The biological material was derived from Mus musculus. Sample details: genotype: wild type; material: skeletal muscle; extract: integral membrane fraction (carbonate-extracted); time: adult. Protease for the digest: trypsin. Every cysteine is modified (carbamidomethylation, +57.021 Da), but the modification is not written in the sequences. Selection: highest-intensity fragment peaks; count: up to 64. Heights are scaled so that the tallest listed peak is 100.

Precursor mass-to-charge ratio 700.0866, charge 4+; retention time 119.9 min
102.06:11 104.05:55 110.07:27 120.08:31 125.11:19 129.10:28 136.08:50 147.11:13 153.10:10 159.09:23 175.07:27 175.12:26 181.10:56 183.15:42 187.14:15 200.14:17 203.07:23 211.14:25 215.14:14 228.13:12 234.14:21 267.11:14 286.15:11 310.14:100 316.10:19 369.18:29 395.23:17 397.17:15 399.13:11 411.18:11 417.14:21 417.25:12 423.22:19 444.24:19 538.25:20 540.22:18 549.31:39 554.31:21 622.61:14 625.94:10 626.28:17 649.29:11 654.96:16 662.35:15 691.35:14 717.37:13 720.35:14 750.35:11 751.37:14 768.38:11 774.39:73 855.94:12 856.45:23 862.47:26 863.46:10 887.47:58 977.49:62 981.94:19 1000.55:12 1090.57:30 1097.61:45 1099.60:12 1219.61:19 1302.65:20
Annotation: 175.12 is y1+; 417.25 is y3+; 554.31 is y4+; 717.37 is y5+; 774.39 is y6+; 887.47 is y7+; 444.24 is y7++; 1000.55 is y8+; 1097.61 is y9+; 549.31 is y9++; 855.94 is y16++; 203.07 is b2+; 649.29 is b11++; 286.15 is y2-H2O+; 316.10 is b3-H2O+; 417.14 is b4-H2O+; 175.07 is a2+; 411.18 is int SWH; 540.22 is int SWHE; 102.06 is imm E; 104.05 is imm M; 110.07 is imm H; 136.08 is imm Y; 159.09 is imm W; 856.45 is y16++ 13C
Candidates:
* DSMTISWHEPLSDGGSPILGYHIER [90%]
Mods: none | Chemical formula: C123H185N33O40S | Share of listed intensity explained: 43% | Bond coverage: 11 of 24 | From protein: Titin (Ttn, A2ASS6) | Order taken from the database: D1-S2, M3-E9, P10-L11, S12-S16, I23-E24